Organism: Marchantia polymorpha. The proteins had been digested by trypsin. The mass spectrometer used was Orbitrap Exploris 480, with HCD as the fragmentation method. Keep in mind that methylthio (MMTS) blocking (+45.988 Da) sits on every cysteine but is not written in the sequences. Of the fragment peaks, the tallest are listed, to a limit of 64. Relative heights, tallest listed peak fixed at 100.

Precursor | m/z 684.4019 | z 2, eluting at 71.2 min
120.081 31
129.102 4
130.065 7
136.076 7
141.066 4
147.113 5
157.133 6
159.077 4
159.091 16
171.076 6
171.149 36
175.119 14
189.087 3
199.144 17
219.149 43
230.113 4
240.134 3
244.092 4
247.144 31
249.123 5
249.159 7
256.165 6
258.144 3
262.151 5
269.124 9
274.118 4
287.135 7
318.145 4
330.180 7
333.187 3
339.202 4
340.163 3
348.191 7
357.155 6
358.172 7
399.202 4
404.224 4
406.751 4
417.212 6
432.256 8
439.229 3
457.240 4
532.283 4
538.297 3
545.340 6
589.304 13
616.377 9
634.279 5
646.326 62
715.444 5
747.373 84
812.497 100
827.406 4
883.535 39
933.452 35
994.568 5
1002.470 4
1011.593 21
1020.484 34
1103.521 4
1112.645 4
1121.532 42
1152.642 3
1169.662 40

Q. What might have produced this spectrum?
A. VVGTQAPVALGSLR (prob. 0.99)

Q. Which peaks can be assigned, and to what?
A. 171.149 = a2, 175.119 = y1, 199.144 = b2, 240.134 = internal-VGT-H2O, 256.165 = b3, 258.144 = internal-VGT, 269.124 = internal-GTQ-H2O, 287.135 = internal-GTQ, 339.202 = b4-H2O, 358.172 = internal-GTQA, 406.751 = y8^2, 432.256 = y4, 538.297 = b6-H2O, 545.340 = y5, 616.377 = y6, 715.444 = y7, 812.497 = y8, 883.535 = y9, 994.568 = y10-NH3, 1011.593 = y10, 1112.645 = y11, 1152.642 = y12-NH3, 1169.662 = y12
Probable second peptide in the scan: VFTSWTGGGAAASR [z=2] - 247.144 = b2, 262.151 = y2, 333.187 = y3, 348.191 = b3, 404.224 = y4, 532.283 = y6, 589.304 = y7, 646.326 = y8, 747.373 = y9, 933.452 = y10, 1020.484 = y11, 1121.532 = y12